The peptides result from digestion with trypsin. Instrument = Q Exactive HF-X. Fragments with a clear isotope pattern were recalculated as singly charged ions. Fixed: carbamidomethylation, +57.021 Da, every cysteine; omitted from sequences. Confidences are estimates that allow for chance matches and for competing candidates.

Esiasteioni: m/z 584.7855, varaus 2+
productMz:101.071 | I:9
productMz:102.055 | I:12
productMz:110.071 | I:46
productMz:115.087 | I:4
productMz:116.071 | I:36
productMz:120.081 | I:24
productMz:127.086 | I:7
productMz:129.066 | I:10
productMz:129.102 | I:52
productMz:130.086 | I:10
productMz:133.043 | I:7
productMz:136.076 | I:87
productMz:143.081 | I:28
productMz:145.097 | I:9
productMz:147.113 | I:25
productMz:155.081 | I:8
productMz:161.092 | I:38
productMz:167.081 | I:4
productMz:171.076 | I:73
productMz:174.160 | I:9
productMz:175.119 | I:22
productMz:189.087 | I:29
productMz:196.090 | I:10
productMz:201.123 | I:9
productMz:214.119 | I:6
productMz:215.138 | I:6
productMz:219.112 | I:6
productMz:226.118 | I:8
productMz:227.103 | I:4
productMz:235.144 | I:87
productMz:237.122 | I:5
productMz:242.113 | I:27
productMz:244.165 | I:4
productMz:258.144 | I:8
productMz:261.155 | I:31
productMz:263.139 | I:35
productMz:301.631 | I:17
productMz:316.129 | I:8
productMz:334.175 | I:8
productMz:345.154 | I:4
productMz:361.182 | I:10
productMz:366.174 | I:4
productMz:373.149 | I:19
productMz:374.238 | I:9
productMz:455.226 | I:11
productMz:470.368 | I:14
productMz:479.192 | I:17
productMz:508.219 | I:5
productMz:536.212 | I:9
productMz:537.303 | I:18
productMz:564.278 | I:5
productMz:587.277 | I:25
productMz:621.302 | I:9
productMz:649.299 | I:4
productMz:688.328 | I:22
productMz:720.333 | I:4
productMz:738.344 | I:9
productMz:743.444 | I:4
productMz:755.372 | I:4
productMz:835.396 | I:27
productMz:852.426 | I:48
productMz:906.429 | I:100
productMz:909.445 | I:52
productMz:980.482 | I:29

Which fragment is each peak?
147.113 y1 +K | 261.155 y2 +N | 374.238 y3 +I | 537.303 y4 +Y | 755.372 y5 +W(diox) | 852.426 y6 +P | 909.445 y7 +G | 455.226 y7^2+ | 980.482 y8 +A | 189.087 b2 +ST | 129.102 y1-H2O | 130.086 y1-NH3 | 738.344 y5-NH3 | 835.396 y6-NH3 | 171.076 b2-H2O | 242.113 b3-H2O | 161.092 a2 | 101.071 internal AG-CO | 127.086 internal GP-CO | 129.066 internal AG | 155.081 internal GP | 226.118 internal AGP | 316.129 internal PW(diox) | 373.149 internal GPW(diox) | 479.192 internal PW(diox)Y | 536.212 internal GPW(diox)Y | 136.076 immonium Y

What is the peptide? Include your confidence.
  STAGPW(diox)YINK, 90%

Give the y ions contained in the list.
y1, y2, y3, y4, y5, y6, y7 and y8.

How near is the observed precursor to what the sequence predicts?
The calculated value is m/z 584.7853, and the resulting error is +0.3 ppm.